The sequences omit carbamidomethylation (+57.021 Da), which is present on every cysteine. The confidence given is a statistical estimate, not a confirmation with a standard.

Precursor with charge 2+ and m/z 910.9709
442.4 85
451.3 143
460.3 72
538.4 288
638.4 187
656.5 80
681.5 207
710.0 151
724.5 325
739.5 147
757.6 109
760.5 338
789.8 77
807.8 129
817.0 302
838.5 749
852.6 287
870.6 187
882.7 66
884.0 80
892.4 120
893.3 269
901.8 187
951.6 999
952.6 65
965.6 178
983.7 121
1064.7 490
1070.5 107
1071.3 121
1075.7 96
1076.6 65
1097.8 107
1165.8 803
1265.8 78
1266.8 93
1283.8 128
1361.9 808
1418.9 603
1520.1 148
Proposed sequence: GMLTGPVTILNWSFER (0.99)
Chemical formula: C83H129N21O23S
Theoretical neutral mass: 1819.9291 Da
Error: -1.0 ppm
Explained intensity: 87%
Bond coverage: 12 of 15
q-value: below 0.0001
From protein: 5-methyltetrahydropteroyltriglutamate--homocysteine methyltransferase (metE, A6QE38)
Residues: 539-554
Protein's organism: Staphylococcus aureus
Precursor neutral mass: 1819.927 Da
Order not shown by the fragments: P6-V7, F14-R16
Assignments: 442.4 -> b5-H2O+ | 451.3 -> y3+ | 460.3 -> b5+ | 538.4 -> y4+ | 638.4 -> b7-H2O+ | 656.5 -> b7+ | 681.5 -> y11++ | 710.0 -> y12++ | 724.5 -> y5+ | 739.5 -> b8-H2O+ | 757.6 -> b8+ | 760.5 -> y13++ | 817.0 -> y14++ | 838.5 -> y6+ | 852.6 -> b9-H2O+ | 870.6 -> b9+ | 882.7 -> y15++ | 951.6 -> y7+ | 952.6 -> y7+ isotope | 965.6 -> b10-H2O+ | 983.7 -> b10+ | 1064.7 -> y8+ | 1097.8 -> b11+ | 1165.8 -> y9+ | 1265.8 -> b12-H2O+ | 1266.8 -> b12-NH3+ | 1283.8 -> b12+ | 1361.9 -> y11+ | 1418.9 -> y12+ | 1520.1 -> y13+

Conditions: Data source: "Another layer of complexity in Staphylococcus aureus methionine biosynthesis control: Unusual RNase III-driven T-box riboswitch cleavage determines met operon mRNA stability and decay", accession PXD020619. The analysed material came from Staphylococcus aureus subsp. aureus str. Newman. Recorded for this sample: strain: Newman; material: cells; medium: chemically defined medium without methionine; treatment: methionine addition after methionine deprivation; dose: 10 mM methionine; time: 60 min after methionine addition; method: Orbitrap Elite, label-free. Proteins were subjected to digestion with trypsin. Fragmentation used: CID. The fragment scans are low resolution (about ±0.5 m/z).